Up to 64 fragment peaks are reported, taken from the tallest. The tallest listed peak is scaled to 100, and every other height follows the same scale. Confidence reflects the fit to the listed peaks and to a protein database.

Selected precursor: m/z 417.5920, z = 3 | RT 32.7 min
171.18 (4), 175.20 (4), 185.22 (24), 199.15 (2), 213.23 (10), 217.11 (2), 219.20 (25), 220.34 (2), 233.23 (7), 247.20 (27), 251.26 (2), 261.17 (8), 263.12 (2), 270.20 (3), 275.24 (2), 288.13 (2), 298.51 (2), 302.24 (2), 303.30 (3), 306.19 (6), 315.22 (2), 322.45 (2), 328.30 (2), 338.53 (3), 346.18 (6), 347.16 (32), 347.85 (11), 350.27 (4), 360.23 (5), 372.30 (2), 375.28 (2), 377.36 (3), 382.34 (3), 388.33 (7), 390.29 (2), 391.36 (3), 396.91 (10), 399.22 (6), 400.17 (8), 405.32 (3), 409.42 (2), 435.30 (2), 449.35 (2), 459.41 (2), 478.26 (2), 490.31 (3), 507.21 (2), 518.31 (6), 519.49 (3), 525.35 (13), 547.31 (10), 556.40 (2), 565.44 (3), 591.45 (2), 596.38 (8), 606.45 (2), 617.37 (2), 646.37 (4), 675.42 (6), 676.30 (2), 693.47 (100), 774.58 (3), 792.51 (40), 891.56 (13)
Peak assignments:
275.24  y2
388.33  y3
525.35  y4
596.38  y5
693.47  y6
792.51  y7
396.91  y7++
891.56  y8
213.23  b2
360.23  b3
459.41  b4
185.22  a2
347.16  y6++ or y9+++
What it could be:
  VLFVVPAHLQK | 0.99
Modifications: none | Error: -0.4 ppm | Cleavages seen: 8 of 10

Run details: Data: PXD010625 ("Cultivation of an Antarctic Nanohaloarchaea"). Sample conditions: run type: fraction series; organism: Candidatus Nanohaloarchaeum antarcticus with Halorubrum lacusprofundi (enrichment co-culture); material: cells (whole cell protein extract); extract: SDS-PAGE gel slice, in-gel trypsin digest; fraction: gel slice 95-175 kDa. The proteins were cleaved with trypsin. Spectrometer: Orbitrap Fusion Lumos. Fragments were measured at unit resolution, so match them within 0.5 m/z.